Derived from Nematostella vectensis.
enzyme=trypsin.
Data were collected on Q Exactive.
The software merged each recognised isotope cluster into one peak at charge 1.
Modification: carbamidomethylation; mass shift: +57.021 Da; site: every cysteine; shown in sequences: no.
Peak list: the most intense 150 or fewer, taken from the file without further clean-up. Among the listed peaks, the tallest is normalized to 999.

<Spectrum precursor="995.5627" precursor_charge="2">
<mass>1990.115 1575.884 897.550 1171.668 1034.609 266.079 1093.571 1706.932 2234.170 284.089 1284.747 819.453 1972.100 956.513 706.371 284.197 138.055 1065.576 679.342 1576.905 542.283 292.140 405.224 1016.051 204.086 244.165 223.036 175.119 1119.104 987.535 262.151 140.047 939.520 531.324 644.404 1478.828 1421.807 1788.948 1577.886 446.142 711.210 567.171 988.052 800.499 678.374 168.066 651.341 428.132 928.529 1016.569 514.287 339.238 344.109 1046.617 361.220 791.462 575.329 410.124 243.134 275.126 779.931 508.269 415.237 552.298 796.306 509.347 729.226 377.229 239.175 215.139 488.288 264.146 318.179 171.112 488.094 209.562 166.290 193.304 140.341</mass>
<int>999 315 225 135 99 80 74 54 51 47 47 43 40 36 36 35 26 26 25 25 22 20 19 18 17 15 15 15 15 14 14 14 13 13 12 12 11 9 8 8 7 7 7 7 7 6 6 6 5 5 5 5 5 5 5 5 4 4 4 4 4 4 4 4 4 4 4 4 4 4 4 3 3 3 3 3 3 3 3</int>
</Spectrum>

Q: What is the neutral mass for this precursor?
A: By the relation M = (m/z − 1.00728) × 2, M is 1989.111 Da.

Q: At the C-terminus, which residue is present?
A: Arginine (R).

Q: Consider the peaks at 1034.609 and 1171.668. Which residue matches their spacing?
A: The gap amounts to 137.059; the matching residue is histidine (H) at residue mass 137.059.

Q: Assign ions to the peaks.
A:
1990.115 → prec
1575.884 → y(15)
897.550 → y(9)
1171.668 → y(11)
1034.609 → y(10)
1093.571 → b(10)
1706.932 → y(16)
1284.747 → y(12)
819.453 → b(8)
956.513 → b(9)
706.371 → b(7)
284.197 → b(3)
1065.576 → a(10)
679.342 → internal PGHIHH
542.283 → internal PGHIH
292.140 → internal PGH
405.224 → internal PGHI
175.119 → y(1)
262.151 → y(2)
531.324 → y(5)
644.404 → y(6)
1478.828 → y(14)
1421.807 → y(13)
800.499 → y(8)
678.374 → a(7)
361.220 → y(3)
791.462 → a(8)
275.126 → internal HH
779.931 → y(15)-NH3 2+
415.237 → b(4)
171.112 → b(2)

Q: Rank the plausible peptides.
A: IGIMPGHIHHPGVIGIVSR
Certainty: near certain
Next best: -

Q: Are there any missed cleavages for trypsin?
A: The peptide contains none.

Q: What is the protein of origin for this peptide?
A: Succinate--CoA ligase [ADP/GDP-forming] subunit alpha, mitochondrial (NEMVEDRAFT_v1g246109, A7SLY9), residues 163 to 181.